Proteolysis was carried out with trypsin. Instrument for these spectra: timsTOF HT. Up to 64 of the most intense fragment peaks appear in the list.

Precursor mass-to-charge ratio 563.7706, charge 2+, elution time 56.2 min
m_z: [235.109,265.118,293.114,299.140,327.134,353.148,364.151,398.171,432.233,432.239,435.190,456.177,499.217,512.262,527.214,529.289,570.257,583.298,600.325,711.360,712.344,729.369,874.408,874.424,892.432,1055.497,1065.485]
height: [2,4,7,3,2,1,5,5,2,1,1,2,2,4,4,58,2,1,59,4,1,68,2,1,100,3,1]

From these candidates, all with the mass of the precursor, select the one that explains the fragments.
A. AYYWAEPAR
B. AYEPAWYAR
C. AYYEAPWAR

AYYEAPWAR, choice C. Count the b and y ions that match: 5 for A, 4 for B and 9 for C.

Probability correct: 0.99
What each peak is: b2 at 235.109; int(YE-CO) at 265.118; int(YE) at 293.114; int(YY-CO) at 299.140; int(YY) at 327.134; int(YEA) at 364.151; b3 at 398.171; y3 at 432.233; int(YYE) at 456.177; a4 at 499.217; y4-NH3 at 512.262; b4 at 527.214; y4 at 529.289; y5-NH3 at 583.298; y5 at 600.325; y6-H2O at 711.360; y6-NH3 at 712.344; y6 at 729.369; y7-H2O at 874.424; y7 at 892.432; y8 at 1055.497